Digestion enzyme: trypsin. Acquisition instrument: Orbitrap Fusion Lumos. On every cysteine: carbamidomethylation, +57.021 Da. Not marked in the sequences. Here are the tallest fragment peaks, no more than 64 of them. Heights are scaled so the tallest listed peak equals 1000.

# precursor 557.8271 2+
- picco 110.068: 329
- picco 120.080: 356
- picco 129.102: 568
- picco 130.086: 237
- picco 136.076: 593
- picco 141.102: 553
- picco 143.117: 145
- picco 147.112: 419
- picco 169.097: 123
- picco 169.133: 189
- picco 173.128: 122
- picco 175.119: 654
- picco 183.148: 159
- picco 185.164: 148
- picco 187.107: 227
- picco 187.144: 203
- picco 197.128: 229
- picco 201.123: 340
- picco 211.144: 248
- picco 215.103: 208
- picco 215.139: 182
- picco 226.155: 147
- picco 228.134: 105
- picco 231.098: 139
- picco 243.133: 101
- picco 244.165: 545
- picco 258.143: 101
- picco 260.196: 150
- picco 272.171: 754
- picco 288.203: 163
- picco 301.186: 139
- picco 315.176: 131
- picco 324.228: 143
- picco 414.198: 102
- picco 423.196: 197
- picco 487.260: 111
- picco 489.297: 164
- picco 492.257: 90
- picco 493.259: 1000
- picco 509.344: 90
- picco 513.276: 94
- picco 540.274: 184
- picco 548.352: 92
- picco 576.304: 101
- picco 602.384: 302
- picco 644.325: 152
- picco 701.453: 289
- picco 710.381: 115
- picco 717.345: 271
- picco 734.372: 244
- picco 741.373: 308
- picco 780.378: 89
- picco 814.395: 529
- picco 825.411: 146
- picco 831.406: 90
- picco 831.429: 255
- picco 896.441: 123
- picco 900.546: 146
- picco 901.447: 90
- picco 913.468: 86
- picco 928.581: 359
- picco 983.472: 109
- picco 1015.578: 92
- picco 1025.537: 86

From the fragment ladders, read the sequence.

From precursor m/z 557.8271 and charge 2+, the neutral mass comes to 1113.640 Da.

y ions: C-terminus first, starting mass water plus a proton (19.018):
y1 147.112: +128.094 = K
y2 260.196: +113.084 = L/I
y4 489.297: +229.101 = a gap, perhaps Q + T
y5 602.384: +113.087 = L/I
y6 701.453: +99.069 = V
y8 900.546: +199.093 = a gap, perhaps A + Q
y9 1015.578: +115.032 = D
Remainder from the last y ion to MH+: 99.07 = V

From the N-terminus, the b series, with one proton (1.007) as its origin:
b2 215.103: +214.096 = a gap, perhaps D + V
b4 414.198: +199.095 = a gap, perhaps A + Q

Partial sequence: VD<gap 199.095>VL<gap 229.101>LK. L stands for leucine or isoleucine, which have the same mass.

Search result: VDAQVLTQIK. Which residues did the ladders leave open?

199.095 Da is AQ, whose residues add up to 199.096.
229.101 Da is TQ, whose residues add up to 229.106.
Its calculated mass is 1113.639 Da, and the precursor gives 1113.640.

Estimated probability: 0.99
Labelled peaks: 129.102 -> y_1-H2O+, 130.086 -> y_1-NH3+, 147.112 -> y_1+, 187.107 -> a_2+, 215.103 -> b_2+, 258.143 -> a_3+, 260.196 -> y_2+, 414.198 -> b_4+, 489.297 -> y_4+, 602.384 -> y_5+, 701.453 -> y_6+, 710.381 -> b_7-NH3+, 900.546 -> y_8+, 1015.578 -> y_9+